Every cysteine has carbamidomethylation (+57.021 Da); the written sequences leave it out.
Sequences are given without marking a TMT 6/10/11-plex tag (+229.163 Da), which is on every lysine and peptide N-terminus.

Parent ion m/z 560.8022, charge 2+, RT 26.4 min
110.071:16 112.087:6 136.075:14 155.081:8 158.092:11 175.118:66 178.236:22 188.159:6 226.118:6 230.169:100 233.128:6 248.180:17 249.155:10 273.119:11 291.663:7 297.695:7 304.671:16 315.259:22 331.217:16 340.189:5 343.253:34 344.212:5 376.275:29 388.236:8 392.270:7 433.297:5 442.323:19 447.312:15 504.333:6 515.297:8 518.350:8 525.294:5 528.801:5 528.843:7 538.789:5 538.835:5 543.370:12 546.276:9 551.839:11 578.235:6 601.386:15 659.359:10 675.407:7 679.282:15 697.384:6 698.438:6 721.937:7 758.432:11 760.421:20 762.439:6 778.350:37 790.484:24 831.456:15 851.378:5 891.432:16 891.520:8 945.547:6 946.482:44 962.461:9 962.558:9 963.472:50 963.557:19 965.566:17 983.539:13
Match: IVTCGADR 99%
Modifications: only the fixed ones | Precursor error: -1.0 ppm | Matched intensity: 44% | Observed mass: 1119.590 Da
Interpreted peaks:
112.09 imm(R-NH3)
158.09 y1-NH3+
175.12 y1+
230.17 whole tag
273.12 y2-NH3+
315.26 a1+
343.25 b1+
442.32 b2+
543.37 b3+
578.24 y5+
679.28 y6+
760.42 b5+
778.35 y7+
831.46 b6+
946.48 b7+

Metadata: The biological material was derived from Felis catus. The study profiles metabolic reprogramming in the kidneys of domestic cats with spontaneous chronic kidney disease, comparing healthy controls, early-stage (IRIS 1/2) and late-stage (IRIS 3/4) CKD. Renal cortex and medulla proteomes were measured with TMT 6-plex multiplexing, with pooled reference channels in every set, alongside serum metabolomics and tissue RNA-seq. Recorded for this sample: material: kidney cortex. The enzyme used for digestion was trypsin. Source instrument: Orbitrap Fusion Lumos.